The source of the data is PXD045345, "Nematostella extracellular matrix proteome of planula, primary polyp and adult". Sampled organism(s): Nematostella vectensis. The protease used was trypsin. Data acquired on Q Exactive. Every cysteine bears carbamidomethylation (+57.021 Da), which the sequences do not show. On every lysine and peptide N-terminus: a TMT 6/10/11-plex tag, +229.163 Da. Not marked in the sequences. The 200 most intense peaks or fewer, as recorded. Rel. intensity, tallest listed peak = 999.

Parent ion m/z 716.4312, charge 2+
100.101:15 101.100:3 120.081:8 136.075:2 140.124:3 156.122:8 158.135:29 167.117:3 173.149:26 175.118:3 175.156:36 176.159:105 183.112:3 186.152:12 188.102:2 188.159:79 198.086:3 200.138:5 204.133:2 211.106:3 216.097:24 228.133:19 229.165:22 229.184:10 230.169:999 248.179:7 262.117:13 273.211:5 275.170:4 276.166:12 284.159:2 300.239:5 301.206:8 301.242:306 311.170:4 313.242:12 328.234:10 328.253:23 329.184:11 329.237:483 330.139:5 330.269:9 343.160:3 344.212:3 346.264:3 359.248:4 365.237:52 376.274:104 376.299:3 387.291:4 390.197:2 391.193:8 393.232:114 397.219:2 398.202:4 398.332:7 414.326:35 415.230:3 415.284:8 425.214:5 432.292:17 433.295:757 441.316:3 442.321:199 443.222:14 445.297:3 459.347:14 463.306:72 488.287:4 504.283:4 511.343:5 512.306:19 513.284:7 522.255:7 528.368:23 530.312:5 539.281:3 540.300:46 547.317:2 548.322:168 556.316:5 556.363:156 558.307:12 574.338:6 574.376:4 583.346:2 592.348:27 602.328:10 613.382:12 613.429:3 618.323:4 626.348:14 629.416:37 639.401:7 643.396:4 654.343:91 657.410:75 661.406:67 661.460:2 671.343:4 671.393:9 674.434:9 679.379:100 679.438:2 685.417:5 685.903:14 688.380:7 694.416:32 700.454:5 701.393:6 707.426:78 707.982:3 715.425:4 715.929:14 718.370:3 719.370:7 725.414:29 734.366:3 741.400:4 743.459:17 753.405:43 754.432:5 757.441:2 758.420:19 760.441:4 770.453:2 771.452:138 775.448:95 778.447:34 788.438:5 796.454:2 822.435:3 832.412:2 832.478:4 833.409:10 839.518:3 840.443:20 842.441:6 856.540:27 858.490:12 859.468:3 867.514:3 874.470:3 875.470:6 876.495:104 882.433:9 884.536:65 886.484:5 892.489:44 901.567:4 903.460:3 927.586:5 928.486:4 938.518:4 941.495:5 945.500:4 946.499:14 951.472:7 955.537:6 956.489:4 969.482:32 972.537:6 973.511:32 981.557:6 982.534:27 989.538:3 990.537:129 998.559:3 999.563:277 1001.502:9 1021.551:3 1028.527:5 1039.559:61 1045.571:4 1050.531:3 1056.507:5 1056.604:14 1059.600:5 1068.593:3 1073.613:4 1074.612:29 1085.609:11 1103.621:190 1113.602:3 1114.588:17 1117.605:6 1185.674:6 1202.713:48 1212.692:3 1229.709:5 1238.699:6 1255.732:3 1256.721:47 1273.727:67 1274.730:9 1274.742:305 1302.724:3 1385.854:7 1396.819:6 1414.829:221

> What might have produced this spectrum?
VLNTNIDGK, probability 99%

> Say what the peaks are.
188.102 NT-CO internal; 198.086 NT-H2O internal; 200.138 LN-CO internal; 216.097 NT internal; 228.133 LN internal; 230.169 cleaved tag; 301.242 a1; 329.237 b1; 330.139 NTN internal; 343.160 NID internal; 359.248 y1-NH3; 376.274 y1; 414.326 a2; 415.284 y2-H2O; 433.295 y2; 442.321 b2; 443.222 LNTN internal; 528.368 a3; 530.312 y3-H2O; 548.322 y3; 556.363 b3; 629.416 a4; 639.401 b4-H2O; 643.396 y4-H2O; 657.410 b4; 661.406 y4; 707.426 precursor-H2O++; 743.459 a5; 754.432 b5-NH3; 757.441 y5-H2O; 758.420 y5-NH3; 771.452 b5; 775.448 y5; 856.540 a6; 858.490 y6-H2O; 859.468 y6-NH3; 867.514 b6-NH3; 876.495 y6; 884.536 b6; 973.511 y7-NH3; 981.557 b7-H2O; 982.534 b7-NH3; 990.537 y7; 999.563 b7; 1039.559 b8-NH3; 1085.609 y8-H2O; 1103.621 y8

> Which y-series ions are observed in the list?
y1, y2, y3, y4, y5, y6, y7 and y8.

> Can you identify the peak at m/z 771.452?
m/z: 771.452 | Ion: b5 | Description: the first 5 residues (VLNTN), charge 1+

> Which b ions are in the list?
b1, b2, b3, b4, b5, b6 and b7.